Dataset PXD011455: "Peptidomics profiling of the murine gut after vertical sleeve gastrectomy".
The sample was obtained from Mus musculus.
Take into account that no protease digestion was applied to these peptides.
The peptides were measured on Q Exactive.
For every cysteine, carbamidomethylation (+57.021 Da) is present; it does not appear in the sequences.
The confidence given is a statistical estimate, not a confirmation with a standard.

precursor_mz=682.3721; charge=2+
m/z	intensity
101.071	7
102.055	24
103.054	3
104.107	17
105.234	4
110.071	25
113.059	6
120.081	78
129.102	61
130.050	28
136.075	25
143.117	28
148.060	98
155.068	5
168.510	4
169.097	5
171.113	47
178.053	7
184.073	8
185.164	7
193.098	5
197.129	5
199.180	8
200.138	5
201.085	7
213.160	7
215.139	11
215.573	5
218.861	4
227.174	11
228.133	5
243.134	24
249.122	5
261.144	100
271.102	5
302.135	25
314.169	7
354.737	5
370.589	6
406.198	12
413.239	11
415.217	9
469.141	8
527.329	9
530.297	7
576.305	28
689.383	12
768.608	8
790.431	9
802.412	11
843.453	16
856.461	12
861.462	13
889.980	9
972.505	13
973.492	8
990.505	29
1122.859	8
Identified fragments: 148.06 -> y1 +E, 261.14 -> y2 +L, 171.11 -> b2 +AV, 413.24 -> b4 +LE, 576.31 -> b5 +Y, 689.38 -> b6 +L, 790.43 -> b7 +T, 861.46 -> b8 +A, 990.51 -> b9 +E, 130.05 -> y1-H2O, 243.13 -> y2-H2O, 843.45 -> b8-H2O, 972.51 -> b9-H2O, 143.12 -> a2, 185.16 -> int VL-CO, 197.13 -> int LT-H2O, 199.18 -> int IL-CO, 201.09 -> int AE, 213.16 -> int VL, 215.14 -> int LT, 227.17 -> int IL, 302.14 -> int TAE, 314.17 -> int AEI, 406.20 -> int LEY, 415.22 -> int LTAE, 102.06 -> immonium E, 136.08 -> immonium Y
Best hit: AVLEYLTAEILE
Match confidence: confident
Formula: C63H102N12O21; Monoisotopic mass: 1362.7282 Da; Intensity explained: 63%; Cleavages seen: 9 of 11; Order not fixed by the main ion series: A1-V2, L3-E4